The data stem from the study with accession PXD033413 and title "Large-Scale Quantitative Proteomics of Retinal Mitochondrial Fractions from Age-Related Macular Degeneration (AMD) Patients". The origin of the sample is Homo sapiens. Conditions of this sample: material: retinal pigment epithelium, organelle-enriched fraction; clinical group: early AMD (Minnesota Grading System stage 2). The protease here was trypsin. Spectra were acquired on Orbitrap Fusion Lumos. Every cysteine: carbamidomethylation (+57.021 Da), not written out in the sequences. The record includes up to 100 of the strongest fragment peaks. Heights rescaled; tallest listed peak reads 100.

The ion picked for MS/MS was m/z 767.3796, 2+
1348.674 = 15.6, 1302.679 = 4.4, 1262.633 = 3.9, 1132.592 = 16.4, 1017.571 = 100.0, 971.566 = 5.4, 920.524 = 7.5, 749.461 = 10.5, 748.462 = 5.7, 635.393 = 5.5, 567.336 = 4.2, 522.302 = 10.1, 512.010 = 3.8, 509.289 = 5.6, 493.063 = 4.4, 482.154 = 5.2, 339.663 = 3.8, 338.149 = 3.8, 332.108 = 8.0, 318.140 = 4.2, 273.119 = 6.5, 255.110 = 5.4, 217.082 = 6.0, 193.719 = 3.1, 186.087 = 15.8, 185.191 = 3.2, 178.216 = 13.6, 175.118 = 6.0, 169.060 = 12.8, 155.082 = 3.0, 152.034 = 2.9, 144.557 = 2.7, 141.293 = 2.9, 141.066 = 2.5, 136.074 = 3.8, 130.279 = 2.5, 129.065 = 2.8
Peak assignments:
* 175.118 = y1+
* 522.302 = y4+
* 635.393 = y5+
* 748.462 = y6+
* 920.524 = y8+
* 1017.571 = y9+
* 509.289 = y9++
* 1132.592 = y10+
* 1348.674 = y12+
* 186.087 = b2+
* 273.119 = b3+
* 169.060 = b2-NH3+
* 255.110 = b3-H2O+
* 155.082 = internal PG
* 217.082 = internal SE
* 332.108 = internal SED
Sequences that fit:
  GQSEDPGS(fo)LLSLFR: 85%
Matched intensity: 71%; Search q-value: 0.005; Protein match: Amino acid transporter heavy chain SLC3A2 (SLC3A2, P08195); Protein positions: 511-524; Taxon: Homo sapiens; Observed mass: 1532.745 Da; Order taken from the database: G1-Q2, G7-S8, S11-F13